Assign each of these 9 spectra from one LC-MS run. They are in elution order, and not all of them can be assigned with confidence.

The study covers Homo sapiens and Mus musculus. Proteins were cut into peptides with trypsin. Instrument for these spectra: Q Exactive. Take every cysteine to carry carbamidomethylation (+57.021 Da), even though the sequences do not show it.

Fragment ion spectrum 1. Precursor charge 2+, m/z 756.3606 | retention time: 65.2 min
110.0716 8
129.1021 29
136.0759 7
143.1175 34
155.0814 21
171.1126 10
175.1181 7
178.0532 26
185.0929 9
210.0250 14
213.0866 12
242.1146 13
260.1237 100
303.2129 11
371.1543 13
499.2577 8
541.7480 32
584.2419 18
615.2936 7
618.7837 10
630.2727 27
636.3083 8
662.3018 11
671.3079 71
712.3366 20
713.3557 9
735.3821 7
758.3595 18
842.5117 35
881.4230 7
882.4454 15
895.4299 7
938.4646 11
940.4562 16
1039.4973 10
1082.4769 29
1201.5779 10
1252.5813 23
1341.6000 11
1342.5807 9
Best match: GLPDSFHKPASDPGS
P(correct): 0.90
Modifications: none
Calculated monoisotopic mass: 1510.7052 Da
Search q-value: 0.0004
Taxon: Homo sapiens
Labelled peaks:
110.0716 8 Imm-H
129.1021 29 ?
136.0759 7 ?
143.1175 34 a2
155.0814 21 internal PG
171.1126 10 b2
175.1181 7 ?
178.0532 26 ?
185.0929 9 internal PD-CO
210.0250 14 ?
213.0866 12 internal PD
242.1146 13 y3-H2O
260.1237 100 y3
303.2129 11 ?
371.1543 13 internal PASD
499.2577 8 ?
541.7480 32 ?
584.2419 18 internal PDSFH
615.2936 7 ?
618.7837 10 ?
630.2727 27 y7
636.3083 8 ?
662.3018 11 y13-H2O^2+
671.3079 71 y13^2+
712.3366 20 internal PDSFHK
713.3557 9 ?
735.3821 7 ?
758.3595 18 y8
842.5117 35 ?
881.4230 7 ?
882.4454 15 b8
895.4299 7 y9
938.4646 11 ?
940.4562 16 ?
1039.4973 10 ?
1082.4769 29 ?
1201.5779 10 ?
1252.5813 23 b12
1341.6000 11 y13
1342.5807 9 ?

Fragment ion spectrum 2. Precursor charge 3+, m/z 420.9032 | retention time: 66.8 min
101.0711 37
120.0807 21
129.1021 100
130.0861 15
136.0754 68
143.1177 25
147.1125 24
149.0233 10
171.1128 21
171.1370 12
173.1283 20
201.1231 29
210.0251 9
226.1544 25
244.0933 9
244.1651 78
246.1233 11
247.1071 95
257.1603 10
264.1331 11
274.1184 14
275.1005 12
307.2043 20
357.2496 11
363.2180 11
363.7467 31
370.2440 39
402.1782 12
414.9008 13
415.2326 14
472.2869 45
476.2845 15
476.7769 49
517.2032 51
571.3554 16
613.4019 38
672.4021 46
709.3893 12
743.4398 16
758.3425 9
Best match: QYQDLGAKIPK
P(correct): 0.99
Modifications: none
Calculated monoisotopic mass: 1259.6874 Da
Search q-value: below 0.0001
Labelled peaks:
101.0711 37 a1
120.0807 21 ?
129.1021 100 y1-H2O
130.0861 15 y1-NH3
136.0754 68 Imm-Y
143.1177 25 ?
147.1125 24 y1
149.0233 10 ?
171.1128 21 ?
171.1370 12 ?
173.1283 20 ?
201.1231 29 ?
210.0251 9 ?
226.1544 25 y2-H2O
244.0933 9 internal QD
244.1651 78 y2
246.1233 11 ?
247.1071 95 ?
257.1603 10 internal GAK
264.1331 11 a2
274.1184 14 b2-H2O
275.1005 12 b2-NH3
307.2043 20 y6^2+
357.2496 11 y3
363.2180 11 ?
363.7467 31 y7^2+
370.2440 39 internal LGAK
402.1782 12 b3-H2O
414.9008 13 precursor-H2O^3+
415.2326 14 precursor-H2O^3+ iso1
472.2869 45 ?
476.2845 15 y9-H2O^2+
476.7769 49 y9-NH3^2+
517.2032 51 b4-H2O
571.3554 16 ?
613.4019 38 y6
672.4021 46 ?
709.3893 12 ?
743.4398 16 ?
758.3425 9 b7-H2O
Apparently also in the isolation window: VATVSLPR (2+), giving b2 (171.11); y4 (472.29); y5 (571.36); y6 (672.40); y7 (743.44)

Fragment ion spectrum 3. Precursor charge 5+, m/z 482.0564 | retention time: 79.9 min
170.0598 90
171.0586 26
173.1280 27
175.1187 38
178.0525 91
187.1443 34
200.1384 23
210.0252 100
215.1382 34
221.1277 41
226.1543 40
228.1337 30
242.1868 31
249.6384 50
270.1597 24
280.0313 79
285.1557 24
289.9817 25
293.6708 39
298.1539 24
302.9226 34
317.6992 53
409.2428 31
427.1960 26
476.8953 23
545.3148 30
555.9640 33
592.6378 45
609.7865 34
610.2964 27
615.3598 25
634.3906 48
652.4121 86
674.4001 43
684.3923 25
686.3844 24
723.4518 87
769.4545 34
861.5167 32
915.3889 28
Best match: WKEVAQDCTKAVELNPKYVK
P(correct): 0.60
Labelled peaks:
170.0598 90 ?
171.0586 26 ?
173.1280 27 ?
175.1187 38 ?
178.0525 91 ?
187.1443 34 ?
200.1384 23 ?
210.0252 100 ?
215.1382 34 ?
221.1277 41 ?
226.1543 40 ?
228.1337 30 ?
242.1868 31 ?
249.6384 50 ?
270.1597 24 ?
280.0313 79 ?
285.1557 24 ?
289.9817 25 ?
293.6708 39 ?
298.1539 24 b2-NH3
302.9226 34 ?
317.6992 53 y5^2+
409.2428 31 y3
427.1960 26 b3-NH3
476.8953 23 ?
545.3148 30 y9^2+
555.9640 33 ?
592.6378 45 ?
609.7865 34 ?
610.2964 27 ?
615.3598 25 ?
634.3906 48 y5
652.4121 86 ?
674.4001 43 ?
684.3923 25 ?
686.3844 24 ?
723.4518 87 ?
769.4545 34 ?
861.5167 32 y7
915.3889 28 ?

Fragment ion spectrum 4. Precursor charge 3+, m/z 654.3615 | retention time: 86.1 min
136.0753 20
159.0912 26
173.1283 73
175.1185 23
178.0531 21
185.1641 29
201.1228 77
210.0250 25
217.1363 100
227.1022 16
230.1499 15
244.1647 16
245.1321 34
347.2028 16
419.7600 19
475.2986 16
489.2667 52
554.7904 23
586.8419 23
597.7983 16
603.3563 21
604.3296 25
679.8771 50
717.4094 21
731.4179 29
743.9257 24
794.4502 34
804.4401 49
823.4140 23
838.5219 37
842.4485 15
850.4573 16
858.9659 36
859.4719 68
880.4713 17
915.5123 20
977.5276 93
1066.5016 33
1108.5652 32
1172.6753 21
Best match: MLETKWSLLQQQKTAR
P(correct): 0.99
Modifications: none
Calculated monoisotopic mass: 1960.0564 Da
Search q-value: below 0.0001
Taxon: Homo sapiens
Labelled peaks:
136.0753 20 ?
159.0912 26 Imm-W
173.1283 73 internal SL-CO
175.1185 23 y1
178.0531 21 ?
185.1641 29 ?
201.1228 77 internal SL
210.0250 25 ?
217.1363 100 a2
227.1022 16 ?
230.1499 15 internal TK
244.1647 16 ?
245.1321 34 b2
347.2028 16 y3
419.7600 19 ?
475.2986 16 y4
489.2667 52 ?
554.7904 23 ?
586.8419 23 y10^2+
597.7983 16 ?
603.3563 21 y5
604.3296 25 ?
679.8771 50 y11^2+
717.4094 21 ?
731.4179 29 y6
743.9257 24 y12^2+
794.4502 34 y13^2+
804.4401 49 ?
823.4140 23 ?
838.5219 37 ?
842.4485 15 y7-NH3
850.4573 16 y14-NH3^2+
858.9659 36 y14^2+
859.4719 68 y7
880.4713 17 ?
915.5123 20 y15^2+
977.5276 93 ?
1066.5016 33 ?
1108.5652 32 ?
1172.6753 21 y10

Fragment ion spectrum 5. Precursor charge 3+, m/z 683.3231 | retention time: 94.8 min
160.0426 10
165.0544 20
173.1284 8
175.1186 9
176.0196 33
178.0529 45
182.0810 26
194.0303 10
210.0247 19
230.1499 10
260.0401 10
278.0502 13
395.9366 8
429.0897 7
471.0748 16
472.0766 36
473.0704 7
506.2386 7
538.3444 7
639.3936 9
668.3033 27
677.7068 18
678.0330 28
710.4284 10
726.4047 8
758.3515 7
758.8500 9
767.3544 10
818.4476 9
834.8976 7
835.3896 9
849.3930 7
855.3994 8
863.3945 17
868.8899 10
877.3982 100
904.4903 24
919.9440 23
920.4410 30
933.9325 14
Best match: YLDRYRDSHEPTYGIY
P(correct): 0.90
Modifications: none
Calculated monoisotopic mass: 2046.9436 Da
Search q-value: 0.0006
Labelled peaks:
160.0426 10 ?
165.0544 20 ?
173.1284 8 ?
175.1186 9 ?
176.0196 33 ?
178.0529 45 ?
182.0810 26 y1
194.0303 10 ?
210.0247 19 ?
230.1499 10 ?
260.0401 10 ?
278.0502 13 ?
395.9366 8 ?
429.0897 7 ?
471.0748 16 ?
472.0766 36 ?
473.0704 7 ?
506.2386 7 ?
538.3444 7 ?
639.3936 9 ?
668.3033 27 b10^2+
677.7068 18 ?
678.0330 28 ?
710.4284 10 ?
726.4047 8 ?
758.3515 7 b12-H2O^2+
758.8500 9 b12-NH3^2+
767.3544 10 b12^2+
818.4476 9 ?
834.8976 7 ?
835.3896 9 ?
849.3930 7 ?
855.3994 8 ?
863.3945 17 ?
868.8899 10 b14-NH3^2+
877.3982 100 b14^2+
904.4903 24 ?
919.9440 23 ?
920.4410 30 ?
933.9325 14 b15^2+

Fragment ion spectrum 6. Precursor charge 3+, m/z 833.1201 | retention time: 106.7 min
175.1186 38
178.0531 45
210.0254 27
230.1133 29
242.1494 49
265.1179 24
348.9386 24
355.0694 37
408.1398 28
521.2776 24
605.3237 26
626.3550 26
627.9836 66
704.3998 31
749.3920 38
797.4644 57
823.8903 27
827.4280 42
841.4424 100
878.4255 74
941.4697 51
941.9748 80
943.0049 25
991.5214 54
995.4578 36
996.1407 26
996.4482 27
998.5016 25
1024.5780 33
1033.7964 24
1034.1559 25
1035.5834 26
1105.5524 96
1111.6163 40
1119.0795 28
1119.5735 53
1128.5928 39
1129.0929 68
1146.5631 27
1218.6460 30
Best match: IQKENPKVVNEINIEDLCLTK
P(correct): 0.90
Modifications: only the fixed ones
Calculated monoisotopic mass: 2496.3258 Da
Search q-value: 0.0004
Labelled peaks:
175.1186 38 ?
178.0531 45 ?
210.0254 27 ?
230.1133 29 ?
242.1494 49 b2
265.1179 24 ?
348.9386 24 ?
355.0694 37 ?
408.1398 28 ?
521.2776 24 y4
605.3237 26 ?
626.3550 26 ?
627.9836 66 ?
704.3998 31 ?
749.3920 38 y6
797.4644 57 ?
823.8903 27 ?
827.4280 42 precursor-NH3^3+
841.4424 100 ?
878.4255 74 y7
941.4697 51 ?
941.9748 80 ?
943.0049 25 y16^2+
991.5214 54 y8
995.4578 36 ?
996.1407 26 ?
996.4482 27 ?
998.5016 25 ?
1024.5780 33 ?
1033.7964 24 ?
1034.1559 25 ?
1035.5834 26 ?
1105.5524 96 y9
1111.6163 40 ?
1119.0795 28 ?
1119.5735 53 y19-H2O^2+
1128.5928 39 y19^2+
1129.0929 68 y19^2+ iso1
1146.5631 27 ?
1218.6460 30 y10

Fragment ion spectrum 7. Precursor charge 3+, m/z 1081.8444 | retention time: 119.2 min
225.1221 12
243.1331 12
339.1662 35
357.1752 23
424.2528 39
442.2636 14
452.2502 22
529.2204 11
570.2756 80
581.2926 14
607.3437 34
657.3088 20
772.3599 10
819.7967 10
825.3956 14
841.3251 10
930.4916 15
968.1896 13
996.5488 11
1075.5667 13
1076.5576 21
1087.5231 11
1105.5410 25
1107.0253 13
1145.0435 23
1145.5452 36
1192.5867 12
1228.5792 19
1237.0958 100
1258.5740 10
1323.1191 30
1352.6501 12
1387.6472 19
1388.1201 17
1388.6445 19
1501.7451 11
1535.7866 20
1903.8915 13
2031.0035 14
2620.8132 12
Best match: ELGGLEGDPSPEEDEGIQKASPLTHSPPDEL
P(correct): 0.90
Modifications: none
Calculated monoisotopic mass: 3242.5103 Da
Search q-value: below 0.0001
Taxon: Homo sapiens
Labelled peaks:
225.1221 12 b2-H2O
243.1331 12 b2
339.1662 35 b4-H2O
357.1752 23 b4
424.2528 39 ?
442.2636 14 ?
452.2502 22 b5-H2O
529.2204 11 ?
570.2756 80 y5
581.2926 14 b6-H2O
607.3437 34 ?
657.3088 20 y6
772.3599 10 ?
819.7967 10 ?
825.3956 14 ?
841.3251 10 ?
930.4916 15 ?
968.1896 13 ?
996.5488 11 ?
1075.5667 13 ?
1076.5576 21 ?
1087.5231 11 y10-H2O
1105.5410 25 y10
1107.0253 13 ?
1145.0435 23 y21^2+
1145.5452 36 y21^2+ iso1
1192.5867 12 y11
1228.5792 19 y23-NH3^2+
1237.0958 100 y23^2+
1258.5740 10 ?
1323.1191 30 y25^2+
1352.6501 12 ?
1387.6472 19 y26^2+
1388.1201 17 ?
1388.6445 19 ?
1501.7451 11 y14-H2O
1535.7866 20 ?
1903.8915 13 ?
2031.0035 14 ?
2620.8132 12 ?

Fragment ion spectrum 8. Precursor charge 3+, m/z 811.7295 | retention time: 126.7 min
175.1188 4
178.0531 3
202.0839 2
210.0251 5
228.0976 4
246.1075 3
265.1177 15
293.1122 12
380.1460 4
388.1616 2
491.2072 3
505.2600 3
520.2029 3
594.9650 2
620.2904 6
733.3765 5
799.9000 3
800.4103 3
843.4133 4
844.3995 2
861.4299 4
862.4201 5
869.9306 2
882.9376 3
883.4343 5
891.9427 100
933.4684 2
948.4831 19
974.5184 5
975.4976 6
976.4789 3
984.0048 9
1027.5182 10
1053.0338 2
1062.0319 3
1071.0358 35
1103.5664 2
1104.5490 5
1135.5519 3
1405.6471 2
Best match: YESSALPSGQLTSLSEYASRMR
P(correct): 0.90
Modifications: none
Calculated monoisotopic mass: 2432.1642 Da
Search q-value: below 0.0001
Taxon: Homo sapiens
Labelled peaks:
175.1188 4 y1
178.0531 3 ?
202.0839 2 ?
210.0251 5 ?
228.0976 4 internal SSA-H2O
246.1075 3 internal SSA
265.1177 15 a2
293.1122 12 b2
380.1460 4 b3
388.1616 2 ?
491.2072 3 ?
505.2600 3 ?
520.2029 3 b5-H2O
594.9650 2 ?
620.2904 6 ?
733.3765 5 ?
799.9000 3 y14^2+
800.4103 3 ?
843.4133 4 y15^2+
844.3995 2 ?
861.4299 4 ?
862.4201 5 ?
869.9306 2 ?
882.9376 3 y16-H2O^2+
883.4343 5 y16-NH3^2+
891.9427 100 y16^2+
933.4684 2 ?
948.4831 19 y17^2+
974.5184 5 ?
975.4976 6 y18-NH3^2+
976.4789 3 ?
984.0048 9 y18^2+
1027.5182 10 y19^2+
1053.0338 2 ?
1062.0319 3 y20-H2O^2+
1071.0358 35 y20^2+
1103.5664 2 ?
1104.5490 5 ?
1135.5519 3 y21^2+
1405.6471 2 ?

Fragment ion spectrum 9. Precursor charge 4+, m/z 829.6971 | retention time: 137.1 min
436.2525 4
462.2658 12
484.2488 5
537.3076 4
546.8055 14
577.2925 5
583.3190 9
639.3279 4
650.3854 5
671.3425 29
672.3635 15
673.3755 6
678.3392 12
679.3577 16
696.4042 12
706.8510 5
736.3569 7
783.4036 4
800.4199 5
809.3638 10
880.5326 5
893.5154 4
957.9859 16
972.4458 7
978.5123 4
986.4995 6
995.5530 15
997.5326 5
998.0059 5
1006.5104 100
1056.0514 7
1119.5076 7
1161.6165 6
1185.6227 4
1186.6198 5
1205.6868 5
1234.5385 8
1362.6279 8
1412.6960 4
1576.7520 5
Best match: LVNQQLLADPLVPPQLTIKDFYMTDSISR
P(correct): 0.99
Modifications: none
Calculated monoisotopic mass: 3314.7584 Da
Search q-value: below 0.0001
Taxon: Homo sapiens
Labelled peaks:
436.2525 4 internal PPQL
462.2658 12 y4
484.2488 5 internal NQQL
537.3076 4 ?
546.8055 14 ?
577.2925 5 y5
583.3190 9 b5
639.3279 4 ?
650.3854 5 internal PPQLTI
671.3425 29 y17^3+
672.3635 15 ?
673.3755 6 ?
678.3392 12 y6
679.3577 16 ?
696.4042 12 b6
706.8510 5 ?
736.3569 7 ?
783.4036 4 ?
800.4199 5 ?
809.3638 10 ?
880.5326 5 b8
893.5154 4 ?
957.9859 16 y16^2+
972.4458 7 y8
978.5123 4 b9-NH3
986.4995 6 ?
995.5530 15 b9
997.5326 5 ?
998.0059 5 y17-NH3^2+
1006.5104 100 y17^2+
1056.0514 7 y18^2+
1119.5076 7 y9
1161.6165 6 ?
1185.6227 4 ?
1186.6198 5 ?
1205.6868 5 b11
1234.5385 8 y10
1362.6279 8 y11
1412.6960 4 ?
1576.7520 5 y13